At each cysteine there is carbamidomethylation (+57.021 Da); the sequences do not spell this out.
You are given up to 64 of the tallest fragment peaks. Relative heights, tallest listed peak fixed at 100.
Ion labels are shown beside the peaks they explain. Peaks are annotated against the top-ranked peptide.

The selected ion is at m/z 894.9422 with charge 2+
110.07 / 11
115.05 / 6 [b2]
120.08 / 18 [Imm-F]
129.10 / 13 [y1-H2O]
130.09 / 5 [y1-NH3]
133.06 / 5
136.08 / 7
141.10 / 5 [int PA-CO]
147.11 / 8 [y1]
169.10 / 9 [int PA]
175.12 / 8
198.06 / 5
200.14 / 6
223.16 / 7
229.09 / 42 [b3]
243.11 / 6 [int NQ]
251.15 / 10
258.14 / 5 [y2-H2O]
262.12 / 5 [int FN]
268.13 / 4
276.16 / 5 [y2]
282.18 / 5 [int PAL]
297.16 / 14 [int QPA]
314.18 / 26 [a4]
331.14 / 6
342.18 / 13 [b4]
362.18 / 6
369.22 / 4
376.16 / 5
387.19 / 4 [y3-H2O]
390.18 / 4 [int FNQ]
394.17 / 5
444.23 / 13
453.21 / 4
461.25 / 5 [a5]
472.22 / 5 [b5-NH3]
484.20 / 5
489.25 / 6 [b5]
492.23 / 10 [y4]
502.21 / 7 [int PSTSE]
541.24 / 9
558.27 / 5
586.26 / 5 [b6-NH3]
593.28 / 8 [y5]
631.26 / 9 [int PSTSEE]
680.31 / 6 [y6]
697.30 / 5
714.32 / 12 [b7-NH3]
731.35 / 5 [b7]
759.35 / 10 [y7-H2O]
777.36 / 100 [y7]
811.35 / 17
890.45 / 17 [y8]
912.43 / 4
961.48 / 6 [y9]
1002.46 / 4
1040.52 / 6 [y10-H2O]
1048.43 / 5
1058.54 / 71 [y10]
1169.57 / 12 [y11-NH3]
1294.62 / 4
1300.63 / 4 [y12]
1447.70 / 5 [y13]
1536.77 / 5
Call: GGNIFNQPALPSTSEEK
Confidence: near certain, 99%
PTMs: none
Calculated monoisotopic mass: 1787.8690 Da
Explained intensity: 75%
Backbone bonds with an ion: 13 of 16
Precursor neutral mass: 1787.870 Da
Order taken from the database: N6-Q7, S14-E15

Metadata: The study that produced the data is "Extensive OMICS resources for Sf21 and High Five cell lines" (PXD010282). Organisms in this study: Spodoptera frugiperda and Trichoplusia ni. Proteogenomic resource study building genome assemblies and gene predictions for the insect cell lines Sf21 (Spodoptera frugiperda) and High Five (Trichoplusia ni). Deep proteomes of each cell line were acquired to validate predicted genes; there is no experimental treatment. The protease used was trypsin. Where isotope peaks gave a fragment's charge, it was converted to its singly charged m/z.